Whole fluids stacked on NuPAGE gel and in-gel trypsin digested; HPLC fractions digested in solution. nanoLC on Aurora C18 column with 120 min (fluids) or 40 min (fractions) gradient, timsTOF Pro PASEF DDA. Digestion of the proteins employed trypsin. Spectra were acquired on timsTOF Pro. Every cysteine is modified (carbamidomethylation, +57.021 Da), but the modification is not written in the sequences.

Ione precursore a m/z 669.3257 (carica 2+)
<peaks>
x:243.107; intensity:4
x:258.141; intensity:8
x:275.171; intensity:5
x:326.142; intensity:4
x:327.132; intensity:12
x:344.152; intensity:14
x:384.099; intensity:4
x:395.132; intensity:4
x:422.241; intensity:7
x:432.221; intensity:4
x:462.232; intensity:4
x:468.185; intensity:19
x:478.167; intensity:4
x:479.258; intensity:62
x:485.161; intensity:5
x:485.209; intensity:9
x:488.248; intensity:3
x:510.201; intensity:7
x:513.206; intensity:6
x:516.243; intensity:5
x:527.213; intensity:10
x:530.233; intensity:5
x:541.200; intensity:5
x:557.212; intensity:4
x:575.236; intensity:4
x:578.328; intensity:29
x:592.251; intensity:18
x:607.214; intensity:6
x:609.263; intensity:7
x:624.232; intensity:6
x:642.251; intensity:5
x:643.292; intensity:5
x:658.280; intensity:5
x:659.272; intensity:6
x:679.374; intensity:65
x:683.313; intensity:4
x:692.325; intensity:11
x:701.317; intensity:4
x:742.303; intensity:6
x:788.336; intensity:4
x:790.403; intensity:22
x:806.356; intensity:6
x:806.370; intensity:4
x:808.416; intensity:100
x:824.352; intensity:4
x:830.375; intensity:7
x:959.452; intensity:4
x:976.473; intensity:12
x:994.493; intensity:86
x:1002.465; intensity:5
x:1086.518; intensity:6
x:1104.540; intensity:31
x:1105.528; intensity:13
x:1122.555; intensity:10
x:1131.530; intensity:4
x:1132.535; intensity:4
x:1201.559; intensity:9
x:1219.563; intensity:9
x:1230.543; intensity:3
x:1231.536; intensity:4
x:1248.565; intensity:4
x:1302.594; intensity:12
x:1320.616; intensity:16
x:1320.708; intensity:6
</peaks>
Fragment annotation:
NQ internal 243.107
y2-NH3+ 258.141
y2+ 275.171
b3-H2O+ 326.142
b3-NH3+ 327.132
b3+ 344.152
y3+ 422.241
VGFQ internal 432.221
y4-NH3+ 462.232
y4+ 479.258
b4-NH3+ 513.206
WETV internal 516.243
b4+ 530.233
y5+ 578.328
b5-NH3+ 642.251
b5+ 659.272
y6+ 679.374
b6-H2O+ 742.303
y7-H2O+ 790.403
y7+ 808.416
y8-H2O+ 976.473
y8+ 994.493
y9-H2O+ 1104.540
y9-NH3+ 1105.528
y9+ 1122.555
y10-NH3+ 1219.563
Sequence: TNQWETVGFQK, confident
Mods: none; Elemental formula: C60H88N16O19; Calculated mass: 1336.6412 Da; Precursor mass error: -3.2 ppm; Bonds covered: 8 of 10; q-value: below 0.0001; Observed mass: 1336.637 Da; Residues whose order the peaks leave open: T1-N2, Q10-K11